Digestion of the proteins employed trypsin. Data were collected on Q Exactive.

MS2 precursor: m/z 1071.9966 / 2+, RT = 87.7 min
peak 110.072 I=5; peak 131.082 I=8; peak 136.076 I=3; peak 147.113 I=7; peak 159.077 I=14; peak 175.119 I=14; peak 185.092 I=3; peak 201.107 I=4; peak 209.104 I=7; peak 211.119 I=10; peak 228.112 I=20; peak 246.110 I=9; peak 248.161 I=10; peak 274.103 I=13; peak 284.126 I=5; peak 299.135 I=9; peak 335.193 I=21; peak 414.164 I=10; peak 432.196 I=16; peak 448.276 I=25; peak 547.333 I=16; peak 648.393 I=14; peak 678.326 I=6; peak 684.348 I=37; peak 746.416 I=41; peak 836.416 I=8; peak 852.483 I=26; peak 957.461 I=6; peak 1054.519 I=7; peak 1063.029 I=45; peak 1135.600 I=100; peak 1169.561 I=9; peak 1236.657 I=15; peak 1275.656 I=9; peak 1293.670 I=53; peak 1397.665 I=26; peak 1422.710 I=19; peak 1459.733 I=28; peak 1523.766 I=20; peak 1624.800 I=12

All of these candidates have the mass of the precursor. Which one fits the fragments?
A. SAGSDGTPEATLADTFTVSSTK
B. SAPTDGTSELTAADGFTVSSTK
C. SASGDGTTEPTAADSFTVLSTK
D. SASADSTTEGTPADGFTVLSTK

Candidate D: SASADSTTEGTPADGFTVLSTK. Matched b and y fragment ions: 4 for A, 5 for B, 7 for C and 14 for D.

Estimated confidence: 90%
Fragment ions:
| m/z | ion |
|---|---|
| 131.082 | a2 |
| 147.113 | y1 |
| 159.077 | b2 |
| 246.110 | b3 |
| 248.161 | y2 |
| 274.103 | SAD internal |
| 284.126 | PAD internal |
| 299.135 | b4-H2O |
| 335.193 | y3 |
| 414.164 | b5-H2O |
| 448.276 | y4 |
| 648.393 | y6 |
| 852.483 | y8 |
| 1135.600 | y11 |
| 1236.657 | y12 |
| 1275.656 | y13-H2O |
| 1293.670 | y13 |
| 1422.710 | y14 |
| 1523.766 | y15 |
| 1624.800 | y16 |